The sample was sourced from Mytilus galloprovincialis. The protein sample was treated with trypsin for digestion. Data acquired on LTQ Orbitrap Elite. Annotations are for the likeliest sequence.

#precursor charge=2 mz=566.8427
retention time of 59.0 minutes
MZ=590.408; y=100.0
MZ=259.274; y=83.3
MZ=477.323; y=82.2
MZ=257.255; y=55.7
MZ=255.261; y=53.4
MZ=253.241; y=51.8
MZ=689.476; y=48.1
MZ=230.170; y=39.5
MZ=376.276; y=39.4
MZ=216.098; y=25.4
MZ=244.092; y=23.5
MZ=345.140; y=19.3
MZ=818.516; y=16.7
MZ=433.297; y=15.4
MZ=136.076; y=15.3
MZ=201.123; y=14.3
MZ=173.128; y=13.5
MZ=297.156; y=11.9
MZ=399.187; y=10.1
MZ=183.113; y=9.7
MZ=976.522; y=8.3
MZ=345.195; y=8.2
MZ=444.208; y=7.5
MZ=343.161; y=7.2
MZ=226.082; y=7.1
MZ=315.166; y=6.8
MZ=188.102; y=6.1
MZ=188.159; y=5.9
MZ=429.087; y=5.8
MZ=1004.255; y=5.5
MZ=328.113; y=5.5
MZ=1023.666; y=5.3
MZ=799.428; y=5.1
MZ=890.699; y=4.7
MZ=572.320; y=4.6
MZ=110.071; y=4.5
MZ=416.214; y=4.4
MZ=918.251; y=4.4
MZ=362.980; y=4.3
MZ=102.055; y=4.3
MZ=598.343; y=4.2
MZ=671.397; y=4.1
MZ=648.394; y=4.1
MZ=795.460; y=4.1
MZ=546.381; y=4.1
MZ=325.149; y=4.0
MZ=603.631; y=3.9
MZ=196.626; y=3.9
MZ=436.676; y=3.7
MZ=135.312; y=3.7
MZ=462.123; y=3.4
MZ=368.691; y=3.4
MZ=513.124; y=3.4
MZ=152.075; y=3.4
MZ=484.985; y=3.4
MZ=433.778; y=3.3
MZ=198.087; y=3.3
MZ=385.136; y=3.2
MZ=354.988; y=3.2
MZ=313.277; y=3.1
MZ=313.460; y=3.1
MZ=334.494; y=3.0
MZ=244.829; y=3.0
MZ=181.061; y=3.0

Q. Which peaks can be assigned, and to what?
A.
590.408,y3
477.323,y2
689.476,y4
230.170,tag ion
376.276,y1
345.140,TNE internal
818.516,y5
201.123,b2
173.128,a2
297.156,b3-H2O
183.113,b2-H2O
444.208,b4
343.161,NEV internal
315.166,b3
416.214,a4
102.055,imm(E)
325.149,NEV-H2O internal

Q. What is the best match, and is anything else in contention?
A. VTNEVITK[TMT6plex] [99%]

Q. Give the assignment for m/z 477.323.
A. The signal at m/z 477.323 is annotated y2: the last 2 residues (TK), charge 1+.

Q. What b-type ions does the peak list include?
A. b2, b3 and b4.